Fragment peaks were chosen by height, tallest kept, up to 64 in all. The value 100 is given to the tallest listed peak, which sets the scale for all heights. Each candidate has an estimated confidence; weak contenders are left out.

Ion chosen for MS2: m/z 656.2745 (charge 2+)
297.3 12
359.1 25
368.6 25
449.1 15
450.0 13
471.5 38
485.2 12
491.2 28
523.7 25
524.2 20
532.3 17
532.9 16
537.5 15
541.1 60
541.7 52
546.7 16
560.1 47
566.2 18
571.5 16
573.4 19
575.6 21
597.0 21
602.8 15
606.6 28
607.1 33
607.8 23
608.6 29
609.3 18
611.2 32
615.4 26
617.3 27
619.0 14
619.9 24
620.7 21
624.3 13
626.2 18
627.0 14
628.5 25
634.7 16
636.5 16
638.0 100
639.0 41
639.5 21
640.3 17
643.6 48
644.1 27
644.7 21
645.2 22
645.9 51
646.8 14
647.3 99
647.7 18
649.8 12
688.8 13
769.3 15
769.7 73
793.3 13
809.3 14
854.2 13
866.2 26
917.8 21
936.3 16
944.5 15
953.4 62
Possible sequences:
* MVQSGGCSANDSR - 99%
Mods: none | Monoisotopic mass: 1310.5343 Da | Error: +0.1 ppm | From protein: Calcium-dependent secretion activator 1 (Cadps, Q80TJ1) | Residues: 194-206 | Observed mass: 1310.534 Da
Assignments:
297.3 12 n/a
359.1 25 b3
368.6 25 n/a
449.1 15 n/a
450.0 13 n/a
471.5 38 n/a
485.2 12 b5-H2O
491.2 28 y4
523.7 25 n/a
524.2 20 n/a
532.3 17 n/a
532.9 16 n/a
537.5 15 n/a
541.1 60 y11 2+
541.7 52 n/a
546.7 16 n/a
560.1 47 b6
566.2 18 n/a
571.5 16 n/a
573.4 19 n/a
575.6 21 n/a
597.0 21 n/a
602.8 15 n/a
606.6 28 n/a
607.1 33 n/a
607.8 23 n/a
608.6 29 n/a
609.3 18 n/a
611.2 32 n/a
615.4 26 n/a
617.3 27 n/a
619.0 14 n/a
619.9 24 n/a
620.7 21 n/a
624.3 13 n/a
626.2 18 n/a
627.0 14 n/a
628.5 25 n/a
634.7 16 n/a
636.5 16 n/a
638.0 100 n/a
639.0 41 n/a
639.5 21 n/a
640.3 17 n/a
643.6 48 n/a
644.1 27 n/a
644.7 21 n/a
645.2 22 n/a
645.9 51 n/a
646.8 14 n/a
647.3 99 prec-H2O 2+
647.7 18 n/a
649.8 12 n/a
688.8 13 n/a
769.3 15 n/a
769.7 73 n/a
793.3 13 n/a
809.3 14 y8
854.2 13 n/a
866.2 26 y9
917.8 21 n/a
936.3 16 y10-NH3
944.5 15 n/a
953.4 62 y10

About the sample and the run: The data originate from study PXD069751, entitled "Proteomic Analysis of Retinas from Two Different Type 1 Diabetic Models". The sample was prepared from Mus musculus. Experimental condition: material: retina. The enzyme used for digestion was trypsin. Fragmentation was carried out by CID, with Orbitrap Eclipse as the instrument. Low-resolution MS/MS; allow 0.5 m/z on fragment masses.